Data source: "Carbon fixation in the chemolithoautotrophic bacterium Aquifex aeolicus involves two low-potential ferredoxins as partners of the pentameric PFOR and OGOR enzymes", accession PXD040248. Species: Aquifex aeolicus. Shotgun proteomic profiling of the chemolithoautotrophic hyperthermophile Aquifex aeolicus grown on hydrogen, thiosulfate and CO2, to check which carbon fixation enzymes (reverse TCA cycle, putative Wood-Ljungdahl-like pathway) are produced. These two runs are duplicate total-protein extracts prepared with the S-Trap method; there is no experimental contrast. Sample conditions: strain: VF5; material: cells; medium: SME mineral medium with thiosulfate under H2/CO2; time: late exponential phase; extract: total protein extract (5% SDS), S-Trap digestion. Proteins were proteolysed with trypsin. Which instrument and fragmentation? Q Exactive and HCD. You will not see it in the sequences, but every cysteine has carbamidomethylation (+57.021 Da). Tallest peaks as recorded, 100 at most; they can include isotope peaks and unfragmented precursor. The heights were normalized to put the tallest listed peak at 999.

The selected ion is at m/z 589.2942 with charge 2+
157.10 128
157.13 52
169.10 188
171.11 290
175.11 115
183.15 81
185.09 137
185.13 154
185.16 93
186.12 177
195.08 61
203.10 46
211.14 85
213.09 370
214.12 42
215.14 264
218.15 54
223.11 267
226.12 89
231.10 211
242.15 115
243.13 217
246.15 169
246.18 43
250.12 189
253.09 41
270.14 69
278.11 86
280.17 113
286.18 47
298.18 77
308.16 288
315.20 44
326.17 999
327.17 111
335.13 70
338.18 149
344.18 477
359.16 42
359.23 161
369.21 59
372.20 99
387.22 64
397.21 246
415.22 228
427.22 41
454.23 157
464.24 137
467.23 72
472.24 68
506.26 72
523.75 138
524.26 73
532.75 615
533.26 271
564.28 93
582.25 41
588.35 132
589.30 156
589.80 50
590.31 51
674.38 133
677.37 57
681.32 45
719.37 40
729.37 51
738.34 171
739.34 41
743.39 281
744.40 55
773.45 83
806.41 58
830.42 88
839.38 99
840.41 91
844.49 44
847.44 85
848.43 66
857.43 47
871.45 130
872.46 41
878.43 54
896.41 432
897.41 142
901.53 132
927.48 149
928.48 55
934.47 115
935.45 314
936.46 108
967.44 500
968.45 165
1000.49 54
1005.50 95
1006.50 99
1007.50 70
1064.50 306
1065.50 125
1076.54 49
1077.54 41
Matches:
1) IPAGTGVDEYR [99%]
Elemental formula: C51H80N14O18
Theoretical neutral mass: 1176.5775 Da
Mass error: -3.1 ppm
Cleavages seen: 9 of 10
Protein's organism: Aquifex aeolicus
Neutral mass: 1176.574 Da
Cleavage: one end was not made by the enzyme
Order not fixed by the main ion series: Y10-R11
Explained peaks: a2 at 183.15, b2 at 211.14, internal PAG at 226.12, y2 at 338.18, y3 at 467.23, y10-H2O++ at 523.75, y10-H2O++ isotope at 524.26, y10++ at 532.75, y10++ isotope at 533.26, y4 at 582.25, y5 at 681.32, y6 at 738.34, y6 isotope at 739.34, y7 at 839.38, b9 at 840.41, y8 at 896.41, y8 isotope at 897.41, y9 at 967.44, y9 isotope at 968.45, y10 at 1064.50, y10 isotope at 1065.50